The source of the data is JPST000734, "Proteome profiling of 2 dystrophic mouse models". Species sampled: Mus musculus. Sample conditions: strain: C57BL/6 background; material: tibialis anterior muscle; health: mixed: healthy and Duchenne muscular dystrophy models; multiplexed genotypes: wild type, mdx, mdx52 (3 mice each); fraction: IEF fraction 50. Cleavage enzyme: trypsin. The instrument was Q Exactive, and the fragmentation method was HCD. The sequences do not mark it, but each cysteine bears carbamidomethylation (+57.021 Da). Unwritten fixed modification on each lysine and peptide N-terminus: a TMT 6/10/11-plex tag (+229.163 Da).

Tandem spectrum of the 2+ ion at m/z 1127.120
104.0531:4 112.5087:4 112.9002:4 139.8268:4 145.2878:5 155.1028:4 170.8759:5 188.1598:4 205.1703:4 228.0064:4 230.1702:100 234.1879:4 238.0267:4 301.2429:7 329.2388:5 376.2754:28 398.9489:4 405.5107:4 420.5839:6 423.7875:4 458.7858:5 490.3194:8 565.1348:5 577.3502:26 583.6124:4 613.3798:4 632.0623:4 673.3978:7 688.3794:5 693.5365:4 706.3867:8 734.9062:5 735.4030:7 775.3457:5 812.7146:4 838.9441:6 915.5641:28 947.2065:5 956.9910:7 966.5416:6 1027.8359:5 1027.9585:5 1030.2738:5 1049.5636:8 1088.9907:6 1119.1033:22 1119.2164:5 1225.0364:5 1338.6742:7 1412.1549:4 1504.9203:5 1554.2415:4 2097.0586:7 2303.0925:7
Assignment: VNKDNEEFLESNK
Confidence in the match: 0.99
Close rivals: nothing close
Calculated mass: 2252.2257 Da | Source protein: Ceruloplasmin (Cp, Q61147) | Residues: 940-952
Matched peaks: 376.28 [y(1)]; 490.32 [y(2)]; 577.35 [y(3)]; 706.39 [y(4)]; 966.54 [y(6)]; 1338.67 [y(9)]; 329.24 [b(1)]; 915.56 [b(4)]; 838.94 [b(10) 2+]; 688.38 [y(4)-H2O]; 301.24 [a(1)]; 230.17 [tag ion]